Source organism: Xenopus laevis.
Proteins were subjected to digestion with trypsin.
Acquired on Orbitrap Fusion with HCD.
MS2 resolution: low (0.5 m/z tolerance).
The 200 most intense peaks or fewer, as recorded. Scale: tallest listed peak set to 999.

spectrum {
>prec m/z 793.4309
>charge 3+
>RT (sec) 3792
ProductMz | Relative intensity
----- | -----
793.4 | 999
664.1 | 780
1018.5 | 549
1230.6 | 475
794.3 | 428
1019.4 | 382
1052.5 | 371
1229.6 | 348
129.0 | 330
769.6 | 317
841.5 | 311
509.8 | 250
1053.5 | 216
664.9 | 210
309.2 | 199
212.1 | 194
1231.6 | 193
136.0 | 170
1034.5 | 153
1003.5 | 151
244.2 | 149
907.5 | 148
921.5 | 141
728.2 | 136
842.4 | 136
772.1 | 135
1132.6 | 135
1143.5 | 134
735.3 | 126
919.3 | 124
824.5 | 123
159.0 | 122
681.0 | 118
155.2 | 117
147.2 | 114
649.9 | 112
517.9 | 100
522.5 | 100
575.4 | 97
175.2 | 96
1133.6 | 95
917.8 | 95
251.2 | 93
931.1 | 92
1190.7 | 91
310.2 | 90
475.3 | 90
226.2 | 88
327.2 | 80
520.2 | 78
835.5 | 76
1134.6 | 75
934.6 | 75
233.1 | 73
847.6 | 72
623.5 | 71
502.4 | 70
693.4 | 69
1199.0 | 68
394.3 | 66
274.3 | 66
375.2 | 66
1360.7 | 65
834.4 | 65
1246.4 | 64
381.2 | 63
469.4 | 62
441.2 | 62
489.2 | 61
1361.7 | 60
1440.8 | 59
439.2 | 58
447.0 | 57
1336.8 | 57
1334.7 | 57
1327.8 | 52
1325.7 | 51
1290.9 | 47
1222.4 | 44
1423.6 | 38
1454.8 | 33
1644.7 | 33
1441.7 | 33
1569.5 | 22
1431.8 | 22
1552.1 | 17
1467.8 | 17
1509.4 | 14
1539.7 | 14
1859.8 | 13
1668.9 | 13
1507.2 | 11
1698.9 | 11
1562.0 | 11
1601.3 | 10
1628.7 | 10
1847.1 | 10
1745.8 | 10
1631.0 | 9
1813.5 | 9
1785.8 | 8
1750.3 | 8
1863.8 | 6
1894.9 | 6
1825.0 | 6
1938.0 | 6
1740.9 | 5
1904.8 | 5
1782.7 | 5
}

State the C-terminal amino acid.
The residue is arginine (R).

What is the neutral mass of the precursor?
2377.271 Da, where the mass equals 3 times (m/z − 1.00728).

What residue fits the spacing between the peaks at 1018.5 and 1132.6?
Here the gap is 114.1, a match for asparagine (N) with its residue mass of 114.0.

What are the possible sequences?
KPQTVSSLPGGPPNPSVNVFSIR
Estimated confidence: 98%
Close rivals: nothing close

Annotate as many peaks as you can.
175.2 y1, 375.2 y3, 735.3 y6, 834.4 y7, 921.5 y8, 1018.5 y9, 509.8 y9++, 1132.6 y10, 1229.6 y11, 664.1 y12++, 1440.8 y14, 769.6 y15++, 1825.0 y18, 226.2 b2, 841.5 b8, 1052.5 b11, 575.4 b12++, 1360.7 b14, 681.0 b14++, 1423.6 y14-NH3, 824.5 b8-NH3, 517.9 b11-H2O++, 842.4 b8 13C, 1019.4 y9 13C, 1053.5 b11 13C, 1133.6 y10 13C, 1361.7 b14 13C, 1441.7 y14 13C